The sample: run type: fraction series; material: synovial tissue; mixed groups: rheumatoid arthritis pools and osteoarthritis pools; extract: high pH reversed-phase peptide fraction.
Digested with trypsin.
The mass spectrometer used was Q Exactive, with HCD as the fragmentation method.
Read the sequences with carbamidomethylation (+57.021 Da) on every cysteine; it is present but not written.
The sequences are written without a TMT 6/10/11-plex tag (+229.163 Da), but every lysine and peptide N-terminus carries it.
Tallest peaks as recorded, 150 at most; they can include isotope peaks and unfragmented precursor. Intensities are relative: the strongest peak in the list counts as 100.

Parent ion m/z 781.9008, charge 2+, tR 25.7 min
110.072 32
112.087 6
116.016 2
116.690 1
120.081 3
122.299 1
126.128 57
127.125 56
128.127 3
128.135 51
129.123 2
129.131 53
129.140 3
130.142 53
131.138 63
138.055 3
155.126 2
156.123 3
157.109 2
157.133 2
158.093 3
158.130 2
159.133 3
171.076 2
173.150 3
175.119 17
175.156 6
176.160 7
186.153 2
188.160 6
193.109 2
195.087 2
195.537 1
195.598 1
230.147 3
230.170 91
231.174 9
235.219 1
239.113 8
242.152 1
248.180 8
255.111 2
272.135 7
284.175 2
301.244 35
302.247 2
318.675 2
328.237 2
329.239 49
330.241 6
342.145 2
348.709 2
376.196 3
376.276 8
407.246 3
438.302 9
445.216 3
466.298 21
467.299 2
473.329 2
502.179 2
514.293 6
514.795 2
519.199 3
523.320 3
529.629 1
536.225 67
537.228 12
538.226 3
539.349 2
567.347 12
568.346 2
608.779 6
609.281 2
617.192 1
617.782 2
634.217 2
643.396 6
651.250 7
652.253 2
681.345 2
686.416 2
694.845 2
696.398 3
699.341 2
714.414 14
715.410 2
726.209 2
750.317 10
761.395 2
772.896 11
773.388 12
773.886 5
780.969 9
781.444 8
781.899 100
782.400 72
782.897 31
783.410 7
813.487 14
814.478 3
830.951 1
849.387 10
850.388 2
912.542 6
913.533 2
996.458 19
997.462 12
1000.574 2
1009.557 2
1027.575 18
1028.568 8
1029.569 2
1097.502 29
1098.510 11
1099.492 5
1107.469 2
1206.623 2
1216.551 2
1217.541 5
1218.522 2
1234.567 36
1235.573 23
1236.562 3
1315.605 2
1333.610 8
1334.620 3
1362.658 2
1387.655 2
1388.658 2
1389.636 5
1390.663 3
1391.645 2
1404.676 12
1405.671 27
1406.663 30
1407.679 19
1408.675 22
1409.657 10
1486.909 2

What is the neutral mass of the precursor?
1561.787 Da, the result of (m/z minus 1.00728) times 2.

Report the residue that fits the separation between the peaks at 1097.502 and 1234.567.
With a residue mass of 137.059, histidine (H) matches the gap of 137.065.

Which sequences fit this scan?
VHTFVVDCSNR
Confidence: 0.99
Alternative assignments: none close

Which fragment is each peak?
Imm-H = 110.072; Imm-R-NH3 = 112.087; Imm-F = 120.081; reporter ion = 126.128; reporter ion = 127.125; reporter ion = 128.127; reporter ion = 128.135; reporter ion = 129.131; reporter ion = 129.140; reporter ion = 130.142; reporter ion = 131.138; y1-H2O = 157.109; y1-NH3 = 158.093; y1 = 175.119; whole tag = 230.170; whole tag 13C = 231.174; internal HT = 239.113; y2-NH3 = 272.135; a1 = 301.244; a1 13C = 302.247; b1 = 329.239; b1 13C = 330.241; y3 = 376.196; b5++ = 407.246; a2 = 438.302; b2 = 466.298; b2 13C = 467.299; b7++ = 514.293; b7++ 13C = 514.795; y4-NH3 = 519.199; y4 = 536.225; y4 13C = 537.228; a3 = 539.349; b3 = 567.347; b3 13C = 568.346; y10-H2O++ = 608.779; y10-H2O++ 13C = 609.281; y10++ = 617.782; y5-NH3 = 634.217; y5 = 651.250; y5 13C = 652.253; a4 = 686.416; b10++ = 694.845; b4-H2O = 696.398; b4 = 714.414; y6 = 750.317; p-H2O++ = 772.896; p-NH3++ = 773.388; p-NH3++ 13C = 773.886; p++ = 781.899; p++ 13C = 782.400; p++ 13C2 = 782.897; b5 = 813.487; y7 = 849.387; y7 13C = 850.388; b6 = 912.542; y8 = 996.458; y8 13C = 997.462; b7-H2O = 1009.557; b7 = 1027.575; y9 = 1097.502; y9 13C = 1098.510; y10-H2O = 1216.551; y10-NH3 = 1217.541; y10 = 1234.567; y10 13C = 1235.573

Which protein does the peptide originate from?
Estradiol 17-beta-dehydrogenase 11 (HSD17B11, Q8NBQ5), residues 87 to 97.

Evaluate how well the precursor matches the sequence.
Error -0.2 ppm vs. calculated m/z 781.9010.

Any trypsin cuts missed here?
There are none.

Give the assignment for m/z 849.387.
m/z 849.387 represents y7, namely the last 7 residues (VVDCSNR), charge 1+.